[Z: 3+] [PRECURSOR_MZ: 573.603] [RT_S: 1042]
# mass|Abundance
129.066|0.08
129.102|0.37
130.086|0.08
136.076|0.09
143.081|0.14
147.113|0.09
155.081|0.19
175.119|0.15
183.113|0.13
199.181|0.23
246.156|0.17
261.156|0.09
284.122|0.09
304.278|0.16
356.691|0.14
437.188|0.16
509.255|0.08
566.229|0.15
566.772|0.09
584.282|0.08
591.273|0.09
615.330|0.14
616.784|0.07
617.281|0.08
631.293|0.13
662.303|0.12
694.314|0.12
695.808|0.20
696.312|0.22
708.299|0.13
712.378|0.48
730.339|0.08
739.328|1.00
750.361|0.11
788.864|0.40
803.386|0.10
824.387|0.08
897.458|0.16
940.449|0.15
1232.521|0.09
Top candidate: AAVSEEDRAAGASEEAR
Conf.: 0.99
Modified residues: none
Formula: C67H111N23O30
Explained intensity: 43%
Backbone bonds with an ion: 11 of 16
Protein's organism: Toxoplasma gondii
Order not fixed by the main ion series: R8-G11, S13-E15
Ions assigned: 143.081: b2; 175.119: y1; 246.156: y2; 509.255: y10++; 566.772: y11++; 591.273: y5; 631.293: y12++; 662.303: y6; 695.808: y13++; 696.312: y13++ isotope; 739.328: y14++; 788.864: y15++; 824.387: y16++
Likely interfering peptide: HANNEQQGGAPPQGWK/3 at m/z 573.60, with 147.113: y1; 437.188: b4; 566.229: b5; 712.378: y6; 897.458: y9

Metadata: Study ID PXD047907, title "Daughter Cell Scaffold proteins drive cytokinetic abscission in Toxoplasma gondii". The biological material was derived from Toxoplasma gondii GT1. Tachyzoite lysates immunoprecipitated with anti-HA (Protein A beads); inputs urea/trypsin digested, IPs digested with iST kit (Trypsin/LysC); nanoLC C18 90 min gradient on Q Exactive HF, DDA top20 HCD. Recorded for this sample: material: tachyzoites. Proteolysis was carried out with trypsin.